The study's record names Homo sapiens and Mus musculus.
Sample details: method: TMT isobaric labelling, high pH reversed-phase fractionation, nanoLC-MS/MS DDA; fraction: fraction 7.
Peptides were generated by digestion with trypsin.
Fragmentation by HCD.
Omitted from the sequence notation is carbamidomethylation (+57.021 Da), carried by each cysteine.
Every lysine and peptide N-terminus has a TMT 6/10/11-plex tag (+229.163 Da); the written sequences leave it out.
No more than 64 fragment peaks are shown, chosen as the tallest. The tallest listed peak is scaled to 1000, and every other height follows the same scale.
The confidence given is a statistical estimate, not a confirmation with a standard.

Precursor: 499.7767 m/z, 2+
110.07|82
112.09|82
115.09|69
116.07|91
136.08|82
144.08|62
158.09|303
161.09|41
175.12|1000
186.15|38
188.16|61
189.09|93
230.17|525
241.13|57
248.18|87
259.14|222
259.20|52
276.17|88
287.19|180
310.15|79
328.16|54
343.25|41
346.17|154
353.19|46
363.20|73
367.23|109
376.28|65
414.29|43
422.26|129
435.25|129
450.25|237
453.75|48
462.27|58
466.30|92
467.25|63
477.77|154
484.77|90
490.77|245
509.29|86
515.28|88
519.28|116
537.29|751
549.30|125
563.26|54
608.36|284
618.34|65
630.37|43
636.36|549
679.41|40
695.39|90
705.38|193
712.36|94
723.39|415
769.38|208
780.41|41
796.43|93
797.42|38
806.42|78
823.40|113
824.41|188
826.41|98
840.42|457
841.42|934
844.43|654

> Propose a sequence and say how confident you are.
GYSVSTR
Certainty: very high

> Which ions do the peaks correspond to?
175.12 y1, 537.29 b3, 636.36 b4, 230.17 tag ion, 723.39 b5, 158.09 y1-NH3, 608.36 a4, 490.77 precursor-H2O++, 450.25 b2, 259.14 y2-NH3, 705.38 b5-H2O, 287.19 b1, 346.17 y3-NH3, 422.26 a2, 549.30 y5, 519.28 b3-H2O, 712.36 y6, 189.09 int. ST, 695.39 a5, 276.17 y2, 509.29 a3, 136.08 Imm-Y, 112.09 Imm-R-NH3, 363.20 y3, 618.34 b4-H2O, 462.27 y4, 259.20 a1, 161.09 int. ST-CO